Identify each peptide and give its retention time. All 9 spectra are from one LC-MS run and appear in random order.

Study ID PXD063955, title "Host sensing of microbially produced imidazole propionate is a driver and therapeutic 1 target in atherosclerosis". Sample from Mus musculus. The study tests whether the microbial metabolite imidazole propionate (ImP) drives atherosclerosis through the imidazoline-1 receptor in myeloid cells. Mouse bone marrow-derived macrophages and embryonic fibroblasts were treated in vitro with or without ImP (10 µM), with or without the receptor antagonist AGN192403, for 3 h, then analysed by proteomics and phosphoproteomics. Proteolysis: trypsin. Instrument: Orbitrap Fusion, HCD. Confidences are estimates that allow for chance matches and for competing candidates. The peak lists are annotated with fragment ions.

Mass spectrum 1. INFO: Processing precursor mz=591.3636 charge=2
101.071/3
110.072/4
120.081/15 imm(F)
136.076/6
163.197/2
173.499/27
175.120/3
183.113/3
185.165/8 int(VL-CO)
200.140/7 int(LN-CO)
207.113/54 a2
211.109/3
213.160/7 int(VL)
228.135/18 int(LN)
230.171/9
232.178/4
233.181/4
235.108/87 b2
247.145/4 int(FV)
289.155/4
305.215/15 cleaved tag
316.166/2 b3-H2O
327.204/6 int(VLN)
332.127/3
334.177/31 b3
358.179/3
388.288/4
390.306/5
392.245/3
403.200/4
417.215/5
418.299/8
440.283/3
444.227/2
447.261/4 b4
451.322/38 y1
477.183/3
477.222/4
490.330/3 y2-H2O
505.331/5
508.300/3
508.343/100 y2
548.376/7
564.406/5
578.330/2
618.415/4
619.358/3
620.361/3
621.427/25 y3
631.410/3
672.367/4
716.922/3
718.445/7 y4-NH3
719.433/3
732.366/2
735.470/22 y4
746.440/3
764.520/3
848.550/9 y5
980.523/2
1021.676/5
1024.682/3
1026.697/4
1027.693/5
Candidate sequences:
- SFVLNLGK[TMTpro], 99%
RT (min): 144.6

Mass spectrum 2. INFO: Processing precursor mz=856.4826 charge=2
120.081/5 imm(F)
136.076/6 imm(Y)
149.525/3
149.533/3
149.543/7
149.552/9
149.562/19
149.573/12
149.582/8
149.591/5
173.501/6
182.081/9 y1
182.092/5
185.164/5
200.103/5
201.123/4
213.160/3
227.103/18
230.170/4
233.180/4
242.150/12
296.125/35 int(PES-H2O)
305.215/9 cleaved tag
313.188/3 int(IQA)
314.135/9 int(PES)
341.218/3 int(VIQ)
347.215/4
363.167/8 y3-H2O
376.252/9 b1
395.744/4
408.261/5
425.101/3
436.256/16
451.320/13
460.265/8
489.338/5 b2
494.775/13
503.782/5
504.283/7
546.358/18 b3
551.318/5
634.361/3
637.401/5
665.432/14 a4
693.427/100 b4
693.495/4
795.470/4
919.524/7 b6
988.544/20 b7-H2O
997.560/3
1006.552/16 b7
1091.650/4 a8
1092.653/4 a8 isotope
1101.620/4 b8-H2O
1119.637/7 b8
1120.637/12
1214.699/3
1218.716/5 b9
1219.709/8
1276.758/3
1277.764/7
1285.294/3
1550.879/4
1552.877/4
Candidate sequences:
- [TMTpro]-ALGFPESLVIQAY, 99%
RT (min): 332.4

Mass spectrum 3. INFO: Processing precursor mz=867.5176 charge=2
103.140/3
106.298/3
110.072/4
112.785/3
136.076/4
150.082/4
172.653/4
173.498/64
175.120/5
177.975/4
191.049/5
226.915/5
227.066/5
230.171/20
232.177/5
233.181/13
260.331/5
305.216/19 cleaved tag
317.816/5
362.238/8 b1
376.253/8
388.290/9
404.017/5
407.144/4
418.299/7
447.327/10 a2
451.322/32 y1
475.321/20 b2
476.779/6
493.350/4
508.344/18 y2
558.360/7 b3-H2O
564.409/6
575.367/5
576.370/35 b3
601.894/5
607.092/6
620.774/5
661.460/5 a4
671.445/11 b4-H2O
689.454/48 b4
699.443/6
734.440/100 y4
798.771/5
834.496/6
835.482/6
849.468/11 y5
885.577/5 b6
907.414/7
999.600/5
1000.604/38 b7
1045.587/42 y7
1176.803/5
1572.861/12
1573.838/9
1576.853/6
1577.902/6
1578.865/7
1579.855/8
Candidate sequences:
- [TMTpro]-GITLPVDPEGK[TMTpro], 99%
RT (min): 174.0

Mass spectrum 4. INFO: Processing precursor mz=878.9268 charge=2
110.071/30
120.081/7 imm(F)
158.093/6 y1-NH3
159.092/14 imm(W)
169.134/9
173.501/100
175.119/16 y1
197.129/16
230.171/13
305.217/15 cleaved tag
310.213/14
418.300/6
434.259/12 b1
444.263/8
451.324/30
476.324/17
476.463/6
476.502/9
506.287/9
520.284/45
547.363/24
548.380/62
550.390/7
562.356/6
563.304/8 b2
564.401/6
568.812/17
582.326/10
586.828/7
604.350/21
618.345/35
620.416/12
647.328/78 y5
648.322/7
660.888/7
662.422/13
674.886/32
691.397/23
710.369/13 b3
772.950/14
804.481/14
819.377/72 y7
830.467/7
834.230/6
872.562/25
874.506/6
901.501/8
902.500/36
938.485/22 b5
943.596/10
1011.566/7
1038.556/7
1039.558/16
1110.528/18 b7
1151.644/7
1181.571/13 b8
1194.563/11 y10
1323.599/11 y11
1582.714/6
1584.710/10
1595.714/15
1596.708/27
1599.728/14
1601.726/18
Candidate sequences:
- [TMTpro]-EQ[Deamidated]FLDGDAWTNR, 99%
RT (min): 161.0

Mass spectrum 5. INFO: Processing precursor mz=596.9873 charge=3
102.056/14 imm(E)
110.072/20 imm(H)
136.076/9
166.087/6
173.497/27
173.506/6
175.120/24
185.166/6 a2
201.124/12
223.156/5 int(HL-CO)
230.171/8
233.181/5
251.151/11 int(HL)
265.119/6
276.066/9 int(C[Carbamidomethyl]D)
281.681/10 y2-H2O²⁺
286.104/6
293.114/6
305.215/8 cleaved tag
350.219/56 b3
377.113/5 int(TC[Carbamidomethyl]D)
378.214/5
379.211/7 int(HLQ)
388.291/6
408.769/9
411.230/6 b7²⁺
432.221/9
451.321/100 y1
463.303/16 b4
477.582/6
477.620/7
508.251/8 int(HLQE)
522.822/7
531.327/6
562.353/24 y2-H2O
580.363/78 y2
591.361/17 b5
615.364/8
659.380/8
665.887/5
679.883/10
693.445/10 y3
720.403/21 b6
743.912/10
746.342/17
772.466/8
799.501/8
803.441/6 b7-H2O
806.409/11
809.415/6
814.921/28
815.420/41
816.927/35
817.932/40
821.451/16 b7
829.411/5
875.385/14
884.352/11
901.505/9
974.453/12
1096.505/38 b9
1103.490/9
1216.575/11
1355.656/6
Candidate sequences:
- IVHLQETC[Carbamidomethyl]DLEK[TMTpro], 99%
RT (min): 61.2

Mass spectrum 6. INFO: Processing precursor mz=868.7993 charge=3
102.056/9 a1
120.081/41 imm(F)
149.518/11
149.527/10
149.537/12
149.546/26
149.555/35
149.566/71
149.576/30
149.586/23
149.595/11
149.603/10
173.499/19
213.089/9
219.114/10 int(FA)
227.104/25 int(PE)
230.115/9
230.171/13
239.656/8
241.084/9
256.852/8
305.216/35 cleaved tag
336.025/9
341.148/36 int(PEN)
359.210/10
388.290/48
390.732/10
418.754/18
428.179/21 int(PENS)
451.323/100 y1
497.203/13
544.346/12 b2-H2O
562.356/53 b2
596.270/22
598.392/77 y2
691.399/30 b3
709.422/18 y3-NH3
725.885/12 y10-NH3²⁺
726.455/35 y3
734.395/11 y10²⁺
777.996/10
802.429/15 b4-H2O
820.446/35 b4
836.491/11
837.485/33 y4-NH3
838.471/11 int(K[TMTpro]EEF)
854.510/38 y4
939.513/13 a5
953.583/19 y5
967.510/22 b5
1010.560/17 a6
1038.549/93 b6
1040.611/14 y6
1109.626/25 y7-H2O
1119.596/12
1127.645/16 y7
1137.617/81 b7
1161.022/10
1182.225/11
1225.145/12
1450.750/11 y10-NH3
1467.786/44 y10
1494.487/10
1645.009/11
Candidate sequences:
- EK[TMTpro]EEFAVPENSSVQQFK[TMTpro], 99%
RT (min): 122.6

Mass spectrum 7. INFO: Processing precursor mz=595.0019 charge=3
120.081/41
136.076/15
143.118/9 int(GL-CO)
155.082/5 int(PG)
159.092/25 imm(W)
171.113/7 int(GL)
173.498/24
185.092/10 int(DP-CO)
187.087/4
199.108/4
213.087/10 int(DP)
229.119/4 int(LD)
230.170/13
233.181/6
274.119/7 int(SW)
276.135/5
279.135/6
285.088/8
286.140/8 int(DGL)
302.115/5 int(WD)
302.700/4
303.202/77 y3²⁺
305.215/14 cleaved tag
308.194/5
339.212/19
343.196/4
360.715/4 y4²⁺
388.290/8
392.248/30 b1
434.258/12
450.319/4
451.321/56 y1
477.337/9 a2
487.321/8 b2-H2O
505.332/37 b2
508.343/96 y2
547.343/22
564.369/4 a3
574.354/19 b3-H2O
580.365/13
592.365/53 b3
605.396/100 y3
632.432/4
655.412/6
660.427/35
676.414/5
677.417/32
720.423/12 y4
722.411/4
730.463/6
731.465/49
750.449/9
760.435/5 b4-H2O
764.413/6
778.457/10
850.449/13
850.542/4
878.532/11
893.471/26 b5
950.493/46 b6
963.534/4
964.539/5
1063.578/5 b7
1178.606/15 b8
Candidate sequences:
- [TMTpro]-SISWDGLDPGK[TMTpro], 99%
RT (min): 180.1

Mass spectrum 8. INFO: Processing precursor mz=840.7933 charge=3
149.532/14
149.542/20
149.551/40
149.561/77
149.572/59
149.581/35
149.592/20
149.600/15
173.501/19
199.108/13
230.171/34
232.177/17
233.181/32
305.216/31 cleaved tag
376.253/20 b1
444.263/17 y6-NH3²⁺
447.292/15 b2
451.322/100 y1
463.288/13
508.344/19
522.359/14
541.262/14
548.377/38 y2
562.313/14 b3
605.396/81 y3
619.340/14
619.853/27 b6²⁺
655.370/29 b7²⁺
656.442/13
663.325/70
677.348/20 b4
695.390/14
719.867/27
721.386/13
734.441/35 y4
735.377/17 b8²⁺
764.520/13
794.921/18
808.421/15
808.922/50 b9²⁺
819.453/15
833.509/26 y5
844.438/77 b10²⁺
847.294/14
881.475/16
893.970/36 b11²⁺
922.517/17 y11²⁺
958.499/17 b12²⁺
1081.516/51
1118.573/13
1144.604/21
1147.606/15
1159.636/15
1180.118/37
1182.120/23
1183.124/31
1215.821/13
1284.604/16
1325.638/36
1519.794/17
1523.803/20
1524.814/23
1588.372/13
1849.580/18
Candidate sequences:
- [TMTpro]-AADDK[TMTpro]EAC[Carbamidomethyl]FAVEGPK[TMTpro], 99%
RT (min): 106.9

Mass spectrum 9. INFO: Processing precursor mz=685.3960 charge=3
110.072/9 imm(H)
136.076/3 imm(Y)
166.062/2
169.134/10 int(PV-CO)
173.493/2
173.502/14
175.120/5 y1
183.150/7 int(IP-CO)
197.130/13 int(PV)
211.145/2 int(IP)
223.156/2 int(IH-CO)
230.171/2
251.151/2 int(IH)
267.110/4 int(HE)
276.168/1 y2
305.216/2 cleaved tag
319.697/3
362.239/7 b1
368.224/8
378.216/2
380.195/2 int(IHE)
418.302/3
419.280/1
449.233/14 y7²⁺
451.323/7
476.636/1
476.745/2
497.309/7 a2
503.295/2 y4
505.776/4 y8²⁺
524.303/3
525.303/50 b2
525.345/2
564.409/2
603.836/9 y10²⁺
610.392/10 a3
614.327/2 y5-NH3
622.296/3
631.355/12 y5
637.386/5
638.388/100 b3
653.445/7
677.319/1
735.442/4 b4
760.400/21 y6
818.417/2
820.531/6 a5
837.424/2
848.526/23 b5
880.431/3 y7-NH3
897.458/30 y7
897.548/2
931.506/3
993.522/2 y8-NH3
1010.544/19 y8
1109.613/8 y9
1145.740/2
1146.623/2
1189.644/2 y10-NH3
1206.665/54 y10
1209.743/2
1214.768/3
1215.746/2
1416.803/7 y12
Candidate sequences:
- [TMTpro]-GYIPIPVIHEQNITR, 99%
RT (min): 156.9